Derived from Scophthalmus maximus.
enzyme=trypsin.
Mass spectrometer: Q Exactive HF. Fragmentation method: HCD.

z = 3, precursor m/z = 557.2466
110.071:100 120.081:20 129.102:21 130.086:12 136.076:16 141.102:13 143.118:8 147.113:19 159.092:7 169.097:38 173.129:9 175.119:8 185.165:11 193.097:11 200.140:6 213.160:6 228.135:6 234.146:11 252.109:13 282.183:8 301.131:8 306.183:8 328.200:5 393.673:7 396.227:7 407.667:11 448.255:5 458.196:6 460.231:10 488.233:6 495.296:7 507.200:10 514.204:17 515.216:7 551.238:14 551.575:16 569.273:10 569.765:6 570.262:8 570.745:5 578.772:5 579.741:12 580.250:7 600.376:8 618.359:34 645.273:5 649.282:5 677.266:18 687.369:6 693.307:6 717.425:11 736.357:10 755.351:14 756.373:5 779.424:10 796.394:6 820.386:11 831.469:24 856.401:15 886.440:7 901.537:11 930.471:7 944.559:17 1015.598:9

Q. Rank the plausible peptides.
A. HNFDYHTWGMFSK [99%]

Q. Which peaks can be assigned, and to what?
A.
- 110.071: immonium H
- 120.081: immonium F
- 129.102: y1-H2O
- 130.086: y1-NH3
- 136.076: immonium Y
- 147.113: y1
- 159.092: immonium W
- 234.146: y2
- 252.109: b2
- 301.131: internal YH
- 407.667: b6++
- 458.196: b7++
- 488.233: y8-H2O++
- 514.204: b4
- 551.238: b8++
- 551.575: precursor-NH3+++
- 569.273: y5
- 569.765: y9-H2O++
- 570.262: y9-NH3++
- 570.745: b9-H2O++
- 578.772: y9++
- 579.741: b9++
- 677.266: b5
- 755.351: y6
- 856.401: y7